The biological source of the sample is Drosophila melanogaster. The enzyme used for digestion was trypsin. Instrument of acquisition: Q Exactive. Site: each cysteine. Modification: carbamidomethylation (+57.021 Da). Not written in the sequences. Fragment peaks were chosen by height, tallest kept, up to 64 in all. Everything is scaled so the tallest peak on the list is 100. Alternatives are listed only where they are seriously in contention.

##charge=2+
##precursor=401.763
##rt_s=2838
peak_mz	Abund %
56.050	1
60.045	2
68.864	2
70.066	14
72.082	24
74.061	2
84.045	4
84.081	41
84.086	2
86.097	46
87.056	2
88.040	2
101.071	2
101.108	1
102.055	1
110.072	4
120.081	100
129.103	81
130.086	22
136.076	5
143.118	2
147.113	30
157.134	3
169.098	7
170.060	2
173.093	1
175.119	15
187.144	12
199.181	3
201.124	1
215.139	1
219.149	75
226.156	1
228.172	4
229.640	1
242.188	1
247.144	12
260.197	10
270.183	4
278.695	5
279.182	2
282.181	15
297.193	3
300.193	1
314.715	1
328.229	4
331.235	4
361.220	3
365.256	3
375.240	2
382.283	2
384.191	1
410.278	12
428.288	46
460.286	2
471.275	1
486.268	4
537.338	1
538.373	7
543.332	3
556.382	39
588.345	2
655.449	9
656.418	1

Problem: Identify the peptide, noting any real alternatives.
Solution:
1. FVKPALK [99%]

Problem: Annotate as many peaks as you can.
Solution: imm P (70.066), imm V (72.082), imm K-NH3 (84.081), imm L/I (86.097), imm K (101.108), imm F (120.081), y1-H2O (129.103), y1-NH3 (130.086), y1 (147.113), internal PA (169.098), a2 (219.149), internal KP (226.156), internal VK (228.172), y2-H2O (242.188), b2 (247.144), y2 (260.197), y5-NH3^2 (270.183), y5^2 (278.695), internal PAL (282.181), internal KPA (297.193), y6^2 (328.229), y3 (331.235), b3 (375.240), y4-H2O (410.278), y4 (428.288), b5 (543.332), y5 (556.382), y6 (655.449), b6 (656.418)

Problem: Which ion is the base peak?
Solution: m/z 120.081, ion imm F, the immonium ion of phenylalanine.

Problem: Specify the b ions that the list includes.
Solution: b2, b3, b5 and b6.